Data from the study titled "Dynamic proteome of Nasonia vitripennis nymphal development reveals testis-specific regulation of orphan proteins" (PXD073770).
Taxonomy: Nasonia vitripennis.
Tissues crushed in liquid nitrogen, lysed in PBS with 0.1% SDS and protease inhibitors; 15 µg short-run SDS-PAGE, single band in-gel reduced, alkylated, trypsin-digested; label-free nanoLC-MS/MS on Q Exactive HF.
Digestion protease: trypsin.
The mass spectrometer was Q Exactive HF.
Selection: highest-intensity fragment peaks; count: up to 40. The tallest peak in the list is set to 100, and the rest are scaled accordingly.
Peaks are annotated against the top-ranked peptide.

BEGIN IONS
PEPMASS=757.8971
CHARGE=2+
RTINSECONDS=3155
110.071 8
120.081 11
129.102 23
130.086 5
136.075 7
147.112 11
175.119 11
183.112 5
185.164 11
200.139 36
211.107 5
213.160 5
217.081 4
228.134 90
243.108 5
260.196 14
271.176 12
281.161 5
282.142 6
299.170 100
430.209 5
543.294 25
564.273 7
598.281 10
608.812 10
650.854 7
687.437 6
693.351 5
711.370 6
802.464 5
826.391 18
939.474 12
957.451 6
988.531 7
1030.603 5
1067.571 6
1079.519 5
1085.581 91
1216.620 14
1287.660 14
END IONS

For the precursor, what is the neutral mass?
(m/z − 1.00728) × 2 = 1513.780 Da.

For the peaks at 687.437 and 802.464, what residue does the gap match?
They sit 115.027 apart, and that matches aspartate (D) (residue mass 115.027).

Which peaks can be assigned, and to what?
147.11 (y1), 260.20 (y2), 687.44 (y6), 802.46 (y7), 988.53 (y9), 1085.58 (y10), 543.29 (y10++), 1216.62 (y11), 608.81 (y11++), 1287.66 (y12), 228.13 (b2), 299.17 (b3), 430.21 (b4), 129.10 (y1-H2O), 130.09 (y1-NH3), 1067.57 (y10-H2O), 211.11 (b2-NH3), 281.16 (b3-H2O), 282.14 (b3-NH3), 200.14 (a2), 271.18 (a3), 598.28 (PGEDAK internal)

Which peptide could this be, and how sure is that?
NLAMPGEDAKLDLK
Match probability: 99%

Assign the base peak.
m/z 299.170 is labelled b3, which refers to the first 3 residues (NLA), charge 1+.

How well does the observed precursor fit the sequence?
Theoretical m/z 757.8978; mass error -0.9 ppm.

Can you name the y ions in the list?
y1, y2, y6, y7, y9, y10, y11 and y12.